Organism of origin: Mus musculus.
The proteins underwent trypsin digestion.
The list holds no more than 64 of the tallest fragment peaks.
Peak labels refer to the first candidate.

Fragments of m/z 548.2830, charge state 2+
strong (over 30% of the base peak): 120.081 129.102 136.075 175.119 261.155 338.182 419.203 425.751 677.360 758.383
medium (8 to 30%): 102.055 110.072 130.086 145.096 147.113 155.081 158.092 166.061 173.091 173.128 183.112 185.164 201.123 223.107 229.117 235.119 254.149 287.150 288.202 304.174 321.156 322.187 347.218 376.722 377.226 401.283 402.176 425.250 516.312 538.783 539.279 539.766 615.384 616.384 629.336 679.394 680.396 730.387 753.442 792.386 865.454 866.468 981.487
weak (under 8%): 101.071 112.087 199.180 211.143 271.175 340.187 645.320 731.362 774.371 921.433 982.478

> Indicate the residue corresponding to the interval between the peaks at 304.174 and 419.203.
gap=115.029; residue=aspartate (D); residue mass=115.027

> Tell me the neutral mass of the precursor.
It comes to 1094.551 Da, via (m/z − 1.00728) × 2.

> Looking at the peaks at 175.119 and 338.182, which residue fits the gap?
With a residue mass of 163.063, tyrosine (Y) matches the gap of 163.063.

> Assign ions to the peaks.
175.119 y1 +R
338.182 y2 +Y
677.360 y5 +PLE
792.386 y6 +D
304.174 b2 +FR
419.203 b3 +D
629.336 b5 +PL
758.383 b6 +E
921.433 b7 +Y
158.092 y1-NH3
321.156 y2-NH3
774.371 y6-H2O
287.150 b2-NH3
402.176 b3-NH3
730.387 a6
539.279 precursor-H2O 2+
539.766 precursor-NH3 2+
211.143 internal PL
340.187 internal PLE
102.055 imm. E
112.087 imm. R-NH3
120.081 imm. F
136.075 imm. Y

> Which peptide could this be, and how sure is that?
FRDPLEYR - 0.99

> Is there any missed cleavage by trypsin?
The enzyme failed to cut after R2, giving a count of 1.

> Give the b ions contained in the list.
b2, b3, b5, b6 and b7.